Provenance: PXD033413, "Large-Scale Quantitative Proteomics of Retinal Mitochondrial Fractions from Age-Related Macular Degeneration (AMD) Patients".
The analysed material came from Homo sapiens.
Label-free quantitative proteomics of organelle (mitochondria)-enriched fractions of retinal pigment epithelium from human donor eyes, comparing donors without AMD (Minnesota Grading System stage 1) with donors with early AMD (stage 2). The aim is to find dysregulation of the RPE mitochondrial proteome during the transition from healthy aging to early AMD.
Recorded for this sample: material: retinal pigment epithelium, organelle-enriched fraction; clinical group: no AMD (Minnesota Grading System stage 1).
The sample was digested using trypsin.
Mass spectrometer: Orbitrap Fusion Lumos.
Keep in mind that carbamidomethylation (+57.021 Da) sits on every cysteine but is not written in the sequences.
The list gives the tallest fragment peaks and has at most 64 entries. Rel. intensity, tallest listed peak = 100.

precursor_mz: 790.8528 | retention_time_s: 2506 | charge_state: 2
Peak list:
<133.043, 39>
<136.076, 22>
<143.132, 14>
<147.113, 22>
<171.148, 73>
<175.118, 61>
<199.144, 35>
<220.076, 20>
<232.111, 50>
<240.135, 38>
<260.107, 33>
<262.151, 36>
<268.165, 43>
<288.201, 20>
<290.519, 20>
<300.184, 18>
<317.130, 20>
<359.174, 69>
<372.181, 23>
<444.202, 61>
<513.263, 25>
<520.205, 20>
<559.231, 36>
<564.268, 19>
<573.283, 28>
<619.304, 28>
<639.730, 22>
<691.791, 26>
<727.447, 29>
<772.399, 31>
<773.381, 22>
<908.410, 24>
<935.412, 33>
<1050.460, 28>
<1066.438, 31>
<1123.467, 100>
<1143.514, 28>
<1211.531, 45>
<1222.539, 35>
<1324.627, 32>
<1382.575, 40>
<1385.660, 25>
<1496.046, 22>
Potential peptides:
1. VVCVGMNYVDHCK, 0.99
Mods: only the fixed ones | Molecular formula: C66H105N19O20S3 | Calculated monoisotopic mass: 1579.6945 Da | Error: -2.2 ppm | Matched intensity: 50% | Bond coverage: 8 of 12 | Neutral mass: 1579.691 Da
Interpreted peaks:
C(cam) immonium: 133.043
Y immonium: 136.076
y1+: 147.113
a2+: 171.148
b2+: 199.144
internal-VC-CO: 232.111
internal-VC: 260.107
internal-CVG: 317.130
b3+: 359.174
y3+: 444.202
y4+: 559.231
y11++: 691.791
y7+: 935.412
y8+: 1066.438
y9+: 1123.467
y10+: 1222.539
y11+: 1382.575